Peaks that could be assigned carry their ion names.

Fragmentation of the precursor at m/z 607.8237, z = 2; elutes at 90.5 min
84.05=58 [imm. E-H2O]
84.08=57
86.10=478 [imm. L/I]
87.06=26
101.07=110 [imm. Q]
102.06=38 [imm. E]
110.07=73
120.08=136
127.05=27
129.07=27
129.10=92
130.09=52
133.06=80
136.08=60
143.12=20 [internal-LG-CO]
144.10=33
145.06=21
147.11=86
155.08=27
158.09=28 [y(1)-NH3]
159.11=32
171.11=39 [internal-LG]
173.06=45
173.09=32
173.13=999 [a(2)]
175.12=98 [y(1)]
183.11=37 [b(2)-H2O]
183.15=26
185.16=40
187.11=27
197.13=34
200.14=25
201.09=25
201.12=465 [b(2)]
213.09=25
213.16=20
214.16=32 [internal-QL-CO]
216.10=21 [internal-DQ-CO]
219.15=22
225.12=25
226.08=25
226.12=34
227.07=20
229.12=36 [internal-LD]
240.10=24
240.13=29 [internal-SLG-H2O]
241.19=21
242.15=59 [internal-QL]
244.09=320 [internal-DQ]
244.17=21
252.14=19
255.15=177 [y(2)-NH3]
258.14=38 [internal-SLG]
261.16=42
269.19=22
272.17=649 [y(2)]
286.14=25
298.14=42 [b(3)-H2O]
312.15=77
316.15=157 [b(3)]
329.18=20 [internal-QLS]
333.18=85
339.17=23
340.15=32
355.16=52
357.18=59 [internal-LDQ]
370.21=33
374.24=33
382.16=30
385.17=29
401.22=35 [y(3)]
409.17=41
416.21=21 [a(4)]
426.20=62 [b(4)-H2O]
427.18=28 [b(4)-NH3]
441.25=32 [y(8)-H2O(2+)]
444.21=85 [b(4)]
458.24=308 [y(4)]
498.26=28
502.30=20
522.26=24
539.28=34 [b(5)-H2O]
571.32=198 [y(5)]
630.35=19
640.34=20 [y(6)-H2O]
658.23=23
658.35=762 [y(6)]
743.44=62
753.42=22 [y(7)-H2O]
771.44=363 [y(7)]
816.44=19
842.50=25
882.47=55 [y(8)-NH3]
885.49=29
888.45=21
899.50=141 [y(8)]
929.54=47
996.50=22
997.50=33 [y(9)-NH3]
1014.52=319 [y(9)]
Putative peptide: SLDQLSLGEPR (very strong)
Modified residues: none | Molecular formula: C51H87N15O19 | Error: +2.1 ppm | Share of listed intensity explained: 75% | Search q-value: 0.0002 | Protein match: Cytochrome c oxidase subunit 2 (ctc-2, P24894) | Precursor neutral mass: 1213.633 Da

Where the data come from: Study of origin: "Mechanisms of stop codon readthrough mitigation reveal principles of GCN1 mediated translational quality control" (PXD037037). Organisms in this study: Caenorhabditis elegans and Homo sapiens. Digestion protease: trypsin. Fragmentation by HCD; spectra measured on Q Exactive HF.